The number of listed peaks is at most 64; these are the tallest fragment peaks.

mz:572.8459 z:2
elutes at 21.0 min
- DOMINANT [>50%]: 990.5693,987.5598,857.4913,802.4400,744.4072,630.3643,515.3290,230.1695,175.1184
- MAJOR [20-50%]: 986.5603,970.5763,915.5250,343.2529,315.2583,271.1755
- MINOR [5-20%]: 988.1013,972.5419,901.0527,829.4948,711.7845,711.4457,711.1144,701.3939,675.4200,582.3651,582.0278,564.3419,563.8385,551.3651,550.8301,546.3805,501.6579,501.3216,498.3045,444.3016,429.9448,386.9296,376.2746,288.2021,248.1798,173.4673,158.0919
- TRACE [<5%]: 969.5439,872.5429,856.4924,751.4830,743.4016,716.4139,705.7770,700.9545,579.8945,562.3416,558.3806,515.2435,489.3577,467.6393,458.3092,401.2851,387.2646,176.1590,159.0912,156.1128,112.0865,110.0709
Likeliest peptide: [+229.1629]-ITADNILR, 0.99
Molecular formula: C47[13C]4H90N13[15N]O15
Backbone bonds with an ion: 6 of 7
Source protein: isopentenyl-diphosphate Delta-isomerase (CTHT_0033420, G0S5S2)
Protein's organism: Chaetomium thermophilum
Precursor neutral mass: 1143.677 Da
Order taken from the database: A3-D4
Ions assigned: {"y1 +R": 175.1184, "y2 +L": 288.2021, "y3 +I": 401.2851, "y6 +ADN": 701.3939, "y7 +T": 802.4400, "b1 +[+229.1629]-I": 343.2529, "b2 +T": 444.3016, "b4 +AD": 630.3643, "b5 +N": 744.4072, "b6 +I": 857.4913, "b7 +L": 970.5763, "y1-NH3": 158.0919, "y2-NH3": 271.1755, "y4-NH3": 498.3045, "a1": 315.2583, "a5": 716.4139, "a6": 829.4948, "precursor-H2O^2": 563.8385, "immonium R-NH3": 112.0865, "whole tag": 230.1695, "precursor-H2O^2 13C": 564.3419}

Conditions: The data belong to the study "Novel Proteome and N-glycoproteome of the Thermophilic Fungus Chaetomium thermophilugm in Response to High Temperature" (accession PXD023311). Sample from Thermochaetoides thermophila. Recorded for this sample: strain: CGMCC 3.17990; material: mycelium; medium: CCM medium; time: 3 days growth; temperature: 30, 50 and 55 °C mixed in one TMT set; fraction: 11. The protease used was trypsin. Instrument and fragmentation method: Q Exactive Plus, HCD.